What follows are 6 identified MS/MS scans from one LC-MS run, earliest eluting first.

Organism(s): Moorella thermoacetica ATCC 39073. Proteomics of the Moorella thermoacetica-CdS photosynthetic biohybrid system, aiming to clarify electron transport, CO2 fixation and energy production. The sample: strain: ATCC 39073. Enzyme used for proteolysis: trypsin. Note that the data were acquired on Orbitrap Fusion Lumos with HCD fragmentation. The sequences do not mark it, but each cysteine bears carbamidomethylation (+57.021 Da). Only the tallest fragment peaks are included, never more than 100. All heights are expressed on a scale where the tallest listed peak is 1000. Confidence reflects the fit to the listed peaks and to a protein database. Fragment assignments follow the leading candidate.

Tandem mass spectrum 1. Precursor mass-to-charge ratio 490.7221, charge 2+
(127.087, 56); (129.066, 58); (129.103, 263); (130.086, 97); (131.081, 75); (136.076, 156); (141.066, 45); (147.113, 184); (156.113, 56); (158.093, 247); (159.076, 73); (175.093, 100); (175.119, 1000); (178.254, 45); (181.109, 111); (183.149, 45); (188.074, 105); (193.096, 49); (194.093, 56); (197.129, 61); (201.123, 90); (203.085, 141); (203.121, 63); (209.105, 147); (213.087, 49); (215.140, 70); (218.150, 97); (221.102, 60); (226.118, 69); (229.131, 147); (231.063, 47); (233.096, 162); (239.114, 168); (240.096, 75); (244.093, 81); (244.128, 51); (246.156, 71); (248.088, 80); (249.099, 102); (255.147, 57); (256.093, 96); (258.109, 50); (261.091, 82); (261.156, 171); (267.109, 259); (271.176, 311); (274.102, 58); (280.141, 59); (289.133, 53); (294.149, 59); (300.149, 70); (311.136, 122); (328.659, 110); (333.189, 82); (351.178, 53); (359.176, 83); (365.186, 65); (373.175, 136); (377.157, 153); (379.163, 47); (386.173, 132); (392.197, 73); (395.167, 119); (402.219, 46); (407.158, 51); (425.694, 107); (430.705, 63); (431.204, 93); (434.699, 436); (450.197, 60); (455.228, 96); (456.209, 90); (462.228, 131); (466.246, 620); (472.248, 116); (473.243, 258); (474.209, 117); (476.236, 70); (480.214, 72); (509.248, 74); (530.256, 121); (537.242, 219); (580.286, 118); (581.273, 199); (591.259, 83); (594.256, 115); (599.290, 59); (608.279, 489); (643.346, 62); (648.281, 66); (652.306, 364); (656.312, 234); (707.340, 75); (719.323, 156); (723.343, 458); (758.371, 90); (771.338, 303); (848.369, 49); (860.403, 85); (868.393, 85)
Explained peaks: 147.113 = y1 +K, 294.149 = y2 +M[Oxidation], 365.186 = y3 +A, 480.214 = y4 +D, 594.256 = y5 +N, 707.340 = y6 +I, 159.076 = b2 +AS, 274.102 = b3 +D, 129.103 = y1-H2O, 130.086 = y1-NH3, 530.256 = y5-CH4SO, 643.346 = y6-CH4SO, 758.371 = y7-CH4SO, 141.066 = b2-H2O, 256.093 = b3-H2O, 131.081 = a2
Candidates:
1) ASDINDAM[Oxidation]K (0.90)
Mods: oxidation on M8
Monoisotopic mass: 979.4281 Da
Precursor error: +1.6 ppm
Matched intensity: 12%
Order not fixed by the main ion series: A1-S2
Probable second peptide in the scan: HEQAAAHAADGYAR, 3+, precursor 489.90. Ions: 175.119 = y1, 246.156 = y2, 267.109 = b2, 395.167 = b3, 537.242 = b5, 608.279 = b6, 652.306 = y6, 723.343 = y7, 860.403 = y8

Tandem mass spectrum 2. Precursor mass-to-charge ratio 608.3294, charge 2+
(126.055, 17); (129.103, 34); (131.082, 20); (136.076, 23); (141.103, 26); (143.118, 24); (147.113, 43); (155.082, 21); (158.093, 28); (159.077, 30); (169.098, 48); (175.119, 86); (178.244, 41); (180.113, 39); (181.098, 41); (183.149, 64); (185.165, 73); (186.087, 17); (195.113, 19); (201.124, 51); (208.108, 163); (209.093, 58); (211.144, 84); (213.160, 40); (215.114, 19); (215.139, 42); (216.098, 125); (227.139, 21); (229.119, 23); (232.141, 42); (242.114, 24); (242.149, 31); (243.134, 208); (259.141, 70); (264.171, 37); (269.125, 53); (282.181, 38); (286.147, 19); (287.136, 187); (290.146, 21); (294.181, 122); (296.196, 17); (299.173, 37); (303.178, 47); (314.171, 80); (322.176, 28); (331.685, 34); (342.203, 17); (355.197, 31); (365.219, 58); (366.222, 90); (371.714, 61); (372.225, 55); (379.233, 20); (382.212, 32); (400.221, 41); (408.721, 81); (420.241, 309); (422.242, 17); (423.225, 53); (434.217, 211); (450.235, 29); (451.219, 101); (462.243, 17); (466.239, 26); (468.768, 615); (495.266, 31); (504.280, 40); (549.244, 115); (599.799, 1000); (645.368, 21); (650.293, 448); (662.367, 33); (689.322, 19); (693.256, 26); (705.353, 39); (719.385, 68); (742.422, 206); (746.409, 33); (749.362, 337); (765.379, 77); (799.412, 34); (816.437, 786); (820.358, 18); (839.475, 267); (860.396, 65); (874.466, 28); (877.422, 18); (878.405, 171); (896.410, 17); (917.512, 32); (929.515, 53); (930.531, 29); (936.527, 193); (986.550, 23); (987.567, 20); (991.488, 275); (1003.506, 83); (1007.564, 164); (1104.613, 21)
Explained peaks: 175.119 = y1 +R, 232.141 = y2 +G, 466.239 = y4 +AY, 662.367 = y6 +PV, 331.685 = y6^2+, 719.385 = y7 +G, 816.437 = y8 +P, 408.721 = y8^2+, 929.515 = y9 +L, 159.077 = b2 +SA, 216.098 = b3 +G, 287.136 = b4 +A, 400.221 = b5 +L, 158.093 = y1-NH3, 215.114 = y2-NH3, 799.412 = y8-NH3, 269.125 = b4-H2O, 382.212 = b5-H2O, 131.082 = a2, 259.141 = a4, 372.225 = a5, 136.076 = Imm-Y
Candidates:
1) SAGALPGPVAYGR (0.98)
Mods: none
Monoisotopic mass: 1214.6408 Da
Precursor error: +2.9 ppm
Matched intensity: 21%
Order not fixed by the main ion series: S1-A2, P8-V9, A10-Y11
Probable second peptide in the scan: QPLEVTDMAGR, 2+, precursor 608.80. Ions: 303.178 = y3, 434.217 = y4, 549.244 = y5, 650.293 = y6, 749.362 = y7, 878.405 = y8, 991.488 = y9

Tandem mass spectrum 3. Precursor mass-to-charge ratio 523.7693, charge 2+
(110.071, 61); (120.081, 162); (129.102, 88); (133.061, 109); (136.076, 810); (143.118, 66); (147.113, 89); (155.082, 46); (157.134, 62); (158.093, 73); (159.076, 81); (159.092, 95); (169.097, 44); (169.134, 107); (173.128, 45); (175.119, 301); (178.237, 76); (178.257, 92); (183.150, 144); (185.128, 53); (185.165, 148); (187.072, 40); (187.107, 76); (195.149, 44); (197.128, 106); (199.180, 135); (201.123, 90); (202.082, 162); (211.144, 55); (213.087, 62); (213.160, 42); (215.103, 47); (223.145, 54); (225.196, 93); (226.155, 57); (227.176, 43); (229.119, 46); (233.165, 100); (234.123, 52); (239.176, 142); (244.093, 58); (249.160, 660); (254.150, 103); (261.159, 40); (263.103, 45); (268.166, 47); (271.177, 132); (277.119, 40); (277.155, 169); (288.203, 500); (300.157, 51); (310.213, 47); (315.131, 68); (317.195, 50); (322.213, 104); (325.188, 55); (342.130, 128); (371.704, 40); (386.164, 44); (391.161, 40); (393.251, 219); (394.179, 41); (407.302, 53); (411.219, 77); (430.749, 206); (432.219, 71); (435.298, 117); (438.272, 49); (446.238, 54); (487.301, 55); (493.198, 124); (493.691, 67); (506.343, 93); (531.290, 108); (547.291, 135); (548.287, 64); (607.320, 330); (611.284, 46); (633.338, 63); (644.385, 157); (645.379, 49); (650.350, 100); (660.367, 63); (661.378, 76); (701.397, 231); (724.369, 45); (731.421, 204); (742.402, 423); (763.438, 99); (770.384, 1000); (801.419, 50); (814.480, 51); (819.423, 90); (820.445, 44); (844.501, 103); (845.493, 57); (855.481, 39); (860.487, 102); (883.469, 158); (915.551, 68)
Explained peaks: 175.119 = y1 +R, 288.203 = y2 +I, 607.320 = y5 +GFD, 770.384 = y6 +Y, 883.469 = y7 +L, 277.155 = b2 +YL, 158.093 = y1-NH3, 271.177 = y2-NH3, 249.160 = a2, 120.081 = Imm-F, 136.076 = Imm-Y
Candidates:
1) YLYGFDIR (0.99)
Mods: none
Monoisotopic mass: 1045.5233 Da
Precursor error: +0.7 ppm
Matched intensity: 36%
Order not fixed by the main ion series: G4-D6

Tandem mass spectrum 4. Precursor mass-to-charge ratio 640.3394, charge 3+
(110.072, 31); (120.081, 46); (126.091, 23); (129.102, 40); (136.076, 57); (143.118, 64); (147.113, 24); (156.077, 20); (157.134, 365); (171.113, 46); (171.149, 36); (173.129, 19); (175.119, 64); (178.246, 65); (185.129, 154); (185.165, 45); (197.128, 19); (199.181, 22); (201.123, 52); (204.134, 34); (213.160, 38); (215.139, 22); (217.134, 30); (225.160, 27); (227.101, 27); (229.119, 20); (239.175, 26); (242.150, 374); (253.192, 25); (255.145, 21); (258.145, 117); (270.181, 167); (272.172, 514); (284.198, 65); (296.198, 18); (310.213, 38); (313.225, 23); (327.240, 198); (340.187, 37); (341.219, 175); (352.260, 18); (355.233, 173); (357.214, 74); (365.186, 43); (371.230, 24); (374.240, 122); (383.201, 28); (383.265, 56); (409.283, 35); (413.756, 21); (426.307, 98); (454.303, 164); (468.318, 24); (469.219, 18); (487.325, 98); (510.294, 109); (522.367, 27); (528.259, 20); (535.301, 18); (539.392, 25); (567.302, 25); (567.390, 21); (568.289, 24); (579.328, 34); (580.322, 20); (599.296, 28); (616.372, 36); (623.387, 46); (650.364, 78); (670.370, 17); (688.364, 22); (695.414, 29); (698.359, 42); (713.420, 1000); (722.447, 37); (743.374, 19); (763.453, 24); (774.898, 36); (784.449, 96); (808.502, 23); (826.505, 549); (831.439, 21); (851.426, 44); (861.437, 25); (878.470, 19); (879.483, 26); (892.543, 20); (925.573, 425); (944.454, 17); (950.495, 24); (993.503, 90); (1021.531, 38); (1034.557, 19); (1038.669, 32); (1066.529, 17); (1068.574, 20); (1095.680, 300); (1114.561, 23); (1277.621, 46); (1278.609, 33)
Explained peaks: 175.119 = y1 +R, 272.172 = y2 +P, 688.364 = y6, 851.426 = y7 +Y, 950.495 = y8 +V, 1021.531 = y9 +A, 774.898 = y14^2+, 831.439 = y15^2+ +I, 258.145 = b3 +SGL, 371.230 = b4 +I, 255.145 = y2-NH3, 110.072 = Imm-H, 136.076 = Imm-Y
Candidates:
1) SGLIYGIGHAVYTLSDPR (0.90)
Mods: none
Monoisotopic mass: 1917.9949 Da
Precursor error: +0.8 ppm
Matched intensity: 13%
Order not fixed by the main ion series: S1-L3, Y5-H9, T13-D16

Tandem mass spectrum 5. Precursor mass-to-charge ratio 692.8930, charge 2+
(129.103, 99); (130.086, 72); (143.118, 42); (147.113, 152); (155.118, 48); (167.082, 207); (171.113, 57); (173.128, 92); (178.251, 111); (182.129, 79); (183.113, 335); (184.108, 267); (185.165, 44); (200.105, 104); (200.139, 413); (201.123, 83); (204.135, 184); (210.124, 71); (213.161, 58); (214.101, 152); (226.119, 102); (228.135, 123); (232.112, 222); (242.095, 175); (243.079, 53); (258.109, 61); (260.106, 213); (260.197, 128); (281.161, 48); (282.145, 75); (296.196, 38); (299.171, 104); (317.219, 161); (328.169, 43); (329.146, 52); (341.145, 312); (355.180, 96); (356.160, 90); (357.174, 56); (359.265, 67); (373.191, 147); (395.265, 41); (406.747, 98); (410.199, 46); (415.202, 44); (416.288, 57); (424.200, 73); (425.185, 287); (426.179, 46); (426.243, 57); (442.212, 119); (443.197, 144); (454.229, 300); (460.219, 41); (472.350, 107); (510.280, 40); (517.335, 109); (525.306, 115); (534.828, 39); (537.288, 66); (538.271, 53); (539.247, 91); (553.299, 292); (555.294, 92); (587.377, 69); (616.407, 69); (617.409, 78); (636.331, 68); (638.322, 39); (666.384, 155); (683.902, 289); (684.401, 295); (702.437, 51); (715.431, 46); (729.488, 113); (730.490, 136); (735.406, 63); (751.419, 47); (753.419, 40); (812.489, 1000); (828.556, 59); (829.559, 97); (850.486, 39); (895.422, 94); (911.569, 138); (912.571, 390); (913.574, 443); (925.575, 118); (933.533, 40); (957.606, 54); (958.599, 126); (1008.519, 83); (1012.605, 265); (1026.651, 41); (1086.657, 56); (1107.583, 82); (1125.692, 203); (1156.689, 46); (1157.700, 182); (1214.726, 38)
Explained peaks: 147.113 = y1 +K, 260.197 = y2 +I, 359.265 = y3 +V, 472.350 = y4 +L, 587.377 = y5 +D, 715.431 = y6 +Q, 812.489 = y7 +P, 406.747 = y7^2+, 925.575 = y8 +L, 1012.605 = y9 +S, 1125.692 = y10 +L, 260.106 = b2 +QM, 373.191 = b3 +L, 460.219 = b4 +S, 129.103 = y1-H2O, 130.086 = y1-NH3, 242.095 = b2-H2O, 243.079 = b2-NH3, 355.180 = b3-H2O, 356.160 = b3-NH3, 442.212 = b4-H2O, 443.197 = b4-NH3, 555.294 = b5-H2O, 1008.519 = b9-H2O, 1107.583 = b10-H2O, 232.112 = a2, 341.145 = internal-PQD, 357.174 = internal-QDL, 454.229 = internal-LPQD, 553.299 = internal-PQDLV, 666.384 = internal-PQDLVI
Candidates:
1) QMLSLPQDLVIK (0.90)
Mods: none
Monoisotopic mass: 1383.7796 Da
Precursor error: -5.9 ppm
Matched intensity: 41%
From protein: Shikimate/quinate 5-dehydrogenase (Moth_0150, Q2RM51)
Order not fixed by the main ion series: Q1-M2
Probable second peptide in the scan: QVAQEVLVTVLGK, 2+, precursor 692.42. Ions: 204.135 = y2, 228.135 = b2, 299.171 = b3, 317.219 = y3, 416.288 = y4, 517.335 = y5, 616.407 = y6, 729.488 = y7, 828.556 = y8, 957.606 = y9, 1156.689 = y11

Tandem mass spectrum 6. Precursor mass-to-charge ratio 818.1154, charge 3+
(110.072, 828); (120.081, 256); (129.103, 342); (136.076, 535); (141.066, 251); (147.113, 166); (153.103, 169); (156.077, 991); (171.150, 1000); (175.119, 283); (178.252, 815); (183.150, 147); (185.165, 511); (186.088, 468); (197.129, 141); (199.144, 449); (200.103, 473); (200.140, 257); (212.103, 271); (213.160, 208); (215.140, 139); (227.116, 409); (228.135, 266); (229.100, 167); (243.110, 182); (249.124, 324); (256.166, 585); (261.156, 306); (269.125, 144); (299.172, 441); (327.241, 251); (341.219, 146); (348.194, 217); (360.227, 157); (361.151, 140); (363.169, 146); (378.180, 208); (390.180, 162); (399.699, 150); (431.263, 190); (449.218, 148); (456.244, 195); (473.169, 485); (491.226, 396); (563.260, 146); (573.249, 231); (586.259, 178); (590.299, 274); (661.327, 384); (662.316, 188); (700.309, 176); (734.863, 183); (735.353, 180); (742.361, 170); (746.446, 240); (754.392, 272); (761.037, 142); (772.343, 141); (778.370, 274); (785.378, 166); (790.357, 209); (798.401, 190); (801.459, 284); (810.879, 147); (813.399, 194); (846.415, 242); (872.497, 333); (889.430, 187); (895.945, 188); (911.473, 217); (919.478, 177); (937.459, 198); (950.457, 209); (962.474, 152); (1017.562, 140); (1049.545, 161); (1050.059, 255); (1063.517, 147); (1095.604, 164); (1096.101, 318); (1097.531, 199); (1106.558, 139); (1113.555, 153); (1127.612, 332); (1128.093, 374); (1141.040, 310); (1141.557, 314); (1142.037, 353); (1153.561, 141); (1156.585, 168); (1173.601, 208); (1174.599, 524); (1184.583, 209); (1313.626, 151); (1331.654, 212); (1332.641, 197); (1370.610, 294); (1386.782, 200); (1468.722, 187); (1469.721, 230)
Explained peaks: 147.113 = y1 +K, 261.156 = y2 +N, 360.227 = y3 +V, 431.263 = y4 +A, 801.459 = y8, 872.497 = y9 +A, 1049.545 = y20^2+, 1127.612 = y22^2+ +GV, 199.144 = b2 +VV, 256.166 = b3 +G, 919.478 = b18^2+, 129.103 = y1-H2O, 1017.562 = y20-CH4SO^2+, 1095.604 = y22-CH4SO^2+, 171.150 = a2, 110.072 = Imm-H, 120.081 = Imm-F, 1096.101 = y22-CH4SO^2+ M+1
Candidates:
1) VVGVFIM[Oxidation]GPHATELIAEGALAVNK (0.90)
Mods: oxidation on M7
Monoisotopic mass: 2451.3196 Da
Precursor error: +2.0 ppm
Matched intensity: 23%
Order not fixed by the main ion series: F5-I15, E17-G18, A19-L20